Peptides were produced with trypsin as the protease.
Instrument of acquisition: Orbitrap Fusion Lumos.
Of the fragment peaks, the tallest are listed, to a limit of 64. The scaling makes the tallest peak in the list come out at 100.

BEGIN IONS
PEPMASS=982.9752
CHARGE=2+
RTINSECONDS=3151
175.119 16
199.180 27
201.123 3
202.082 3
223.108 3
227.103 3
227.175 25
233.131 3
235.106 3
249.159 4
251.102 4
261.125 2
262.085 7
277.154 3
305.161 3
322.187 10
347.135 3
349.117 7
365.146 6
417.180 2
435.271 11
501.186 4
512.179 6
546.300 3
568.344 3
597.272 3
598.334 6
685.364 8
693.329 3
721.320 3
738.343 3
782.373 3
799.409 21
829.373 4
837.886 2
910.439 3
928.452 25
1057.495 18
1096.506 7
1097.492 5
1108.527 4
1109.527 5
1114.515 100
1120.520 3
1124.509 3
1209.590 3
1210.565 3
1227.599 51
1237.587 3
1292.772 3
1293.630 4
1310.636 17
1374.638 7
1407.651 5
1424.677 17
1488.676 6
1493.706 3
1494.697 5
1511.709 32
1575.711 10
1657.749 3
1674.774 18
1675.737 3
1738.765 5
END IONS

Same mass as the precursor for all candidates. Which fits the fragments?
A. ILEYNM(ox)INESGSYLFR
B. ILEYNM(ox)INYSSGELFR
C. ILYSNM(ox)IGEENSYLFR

ILYSNM(ox)IGEENSYLFR, labeled C. Matches (b and y ions) = 7 for A, 5 for B and 16 for C.

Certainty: 99%
Assigned peaks: y1 at 175.119, y2 at 322.187, y3 at 435.271, y4 at 598.334, y5 at 685.364, y6 at 799.409, y7 at 928.452, y8 at 1057.495, y9 at 1114.515, y10 at 1227.599, y11 at 1374.638, y12 at 1488.676, y13 at 1575.711, y14 at 1738.765, b2 at 227.175, b6 at 738.343, y2-NH3 at 305.161, y7-H2O at 910.439, y9-H2O at 1096.506, y9-NH3 at 1097.492, y10-H2O at 1209.590, y10-NH3 at 1210.565, y11-CH4SO at 1310.636, y12-CH4SO at 1424.677, y13-CH4SO at 1511.709, y14-CH4SO at 1674.774, b6-NH3 at 721.320, a2 at 199.180, internal-SN at 202.082, internal-YS-CO at 223.108, internal-M(ox)I-CO at 233.131, internal-LY-CO at 249.159, internal-YS at 251.102, internal-M(ox)I at 261.125, internal-NM(ox) at 262.085, internal-LY at 277.154, internal-YSN-H2O at 347.135, internal-SNM(ox) at 349.117, internal-YSN at 365.146, internal-YSNM(ox) at 512.179